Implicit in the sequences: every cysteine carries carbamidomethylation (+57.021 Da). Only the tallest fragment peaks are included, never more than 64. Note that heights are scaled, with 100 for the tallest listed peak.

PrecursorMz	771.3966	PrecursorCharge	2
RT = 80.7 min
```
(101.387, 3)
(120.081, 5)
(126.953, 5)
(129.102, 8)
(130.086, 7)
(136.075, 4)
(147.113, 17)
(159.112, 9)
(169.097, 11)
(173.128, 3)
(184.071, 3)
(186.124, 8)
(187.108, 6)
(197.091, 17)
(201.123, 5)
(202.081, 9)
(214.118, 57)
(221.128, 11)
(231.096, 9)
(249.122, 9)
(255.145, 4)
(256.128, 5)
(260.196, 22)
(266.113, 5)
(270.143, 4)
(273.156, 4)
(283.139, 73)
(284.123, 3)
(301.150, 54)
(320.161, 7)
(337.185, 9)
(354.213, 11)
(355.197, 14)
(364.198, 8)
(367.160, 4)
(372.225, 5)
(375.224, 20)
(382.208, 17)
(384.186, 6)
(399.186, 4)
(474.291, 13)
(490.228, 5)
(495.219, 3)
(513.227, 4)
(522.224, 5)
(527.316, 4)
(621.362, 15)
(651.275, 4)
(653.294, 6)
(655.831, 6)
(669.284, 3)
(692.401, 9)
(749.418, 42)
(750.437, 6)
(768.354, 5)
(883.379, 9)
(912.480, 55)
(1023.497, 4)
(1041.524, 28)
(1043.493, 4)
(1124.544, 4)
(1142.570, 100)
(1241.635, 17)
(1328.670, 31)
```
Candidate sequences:
#1 VNSVTEYGAFVDLK, probability 99%
Modified residues: none
Theoretical neutral mass: 1540.7773 Da
Error: +0.9 ppm
Share of listed intensity explained: 79%
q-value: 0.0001
Annotation: y1 147.11, y2 260.20, y3 375.22, y4 474.29, y5 621.36, y6 692.40, y7 749.42, y8 912.48, y9 1041.52, y10 1142.57, y11 1241.64, y12 1328.67, b2 214.12, b3 301.15, y1-H2O 129.10, y1-NH3 130.09, y12-H2O^2 655.83, b2-NH3 197.09, b3-H2O 283.14, b3-NH3 284.12, b4-H2O 382.21, a2 186.12, a3 273.16, internal SV-CO 159.11, internal SV-H2O 169.10, internal VT-CO 173.13, internal NS-H2O 184.07, internal SV 187.11, internal VT 201.12, internal NS 202.08, internal TE 231.10, imm F 120.08, imm Y 136.08

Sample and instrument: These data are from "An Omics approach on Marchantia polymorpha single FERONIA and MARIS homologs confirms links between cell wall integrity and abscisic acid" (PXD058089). The sample derives from Marchantia polymorpha. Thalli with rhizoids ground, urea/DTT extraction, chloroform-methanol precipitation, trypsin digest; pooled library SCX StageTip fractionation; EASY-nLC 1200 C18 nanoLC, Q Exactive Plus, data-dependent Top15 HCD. Peptides were produced with trypsin as the protease. Precursors were fragmented using HCD; instrument: Q Exactive Plus.